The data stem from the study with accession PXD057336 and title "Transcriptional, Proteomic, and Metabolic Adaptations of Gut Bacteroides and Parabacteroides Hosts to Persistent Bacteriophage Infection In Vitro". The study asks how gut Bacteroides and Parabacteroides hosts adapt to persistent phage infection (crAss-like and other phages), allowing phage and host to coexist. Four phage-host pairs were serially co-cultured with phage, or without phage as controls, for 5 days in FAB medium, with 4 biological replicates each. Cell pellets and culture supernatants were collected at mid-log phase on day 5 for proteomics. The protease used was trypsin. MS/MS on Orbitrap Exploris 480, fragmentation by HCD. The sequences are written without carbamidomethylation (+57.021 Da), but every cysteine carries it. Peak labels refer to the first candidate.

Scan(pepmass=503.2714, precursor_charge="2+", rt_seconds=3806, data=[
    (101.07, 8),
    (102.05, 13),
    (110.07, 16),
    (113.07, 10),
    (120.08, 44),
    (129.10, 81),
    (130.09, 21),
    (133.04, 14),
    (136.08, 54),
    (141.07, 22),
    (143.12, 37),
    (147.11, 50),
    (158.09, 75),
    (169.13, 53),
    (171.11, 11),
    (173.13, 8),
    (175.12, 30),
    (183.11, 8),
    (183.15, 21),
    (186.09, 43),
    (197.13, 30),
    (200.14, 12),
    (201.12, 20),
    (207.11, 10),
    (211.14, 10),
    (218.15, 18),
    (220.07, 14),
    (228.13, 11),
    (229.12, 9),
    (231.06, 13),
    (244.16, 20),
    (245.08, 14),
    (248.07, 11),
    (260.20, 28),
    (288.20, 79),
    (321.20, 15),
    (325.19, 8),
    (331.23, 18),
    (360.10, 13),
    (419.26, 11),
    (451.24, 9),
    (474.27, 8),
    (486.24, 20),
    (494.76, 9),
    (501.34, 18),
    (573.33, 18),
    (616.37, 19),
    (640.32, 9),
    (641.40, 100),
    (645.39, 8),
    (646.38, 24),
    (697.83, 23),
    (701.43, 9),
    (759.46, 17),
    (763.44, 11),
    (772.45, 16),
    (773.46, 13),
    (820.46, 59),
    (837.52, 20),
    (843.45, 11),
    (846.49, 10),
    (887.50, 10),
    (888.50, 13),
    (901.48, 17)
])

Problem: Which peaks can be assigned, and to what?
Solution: 147.11 -> y1 +K; 260.20 -> y2 +L; 331.23 -> y3 +A; 501.34 -> y5 +GI; 616.37 -> y6 +D; 763.44 -> y7 +F; 820.46 -> y8 +G; 186.09 -> b2 +NA; 129.10 -> y1-H2O; 130.09 -> y1-NH3; 158.09 -> a2; 494.76 -> p-NH3 2+; 120.08 -> immonium F

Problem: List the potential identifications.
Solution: NAGFDGIALK (0.99)
Probable co-eluting peptide: IDDEFDAKVADLR (3+), giving 175.12 -> y1; 229.12 -> b2; 288.20 -> y2; 474.27 -> y4; 573.33 -> y5; 701.43 -> y6; 887.50 -> y8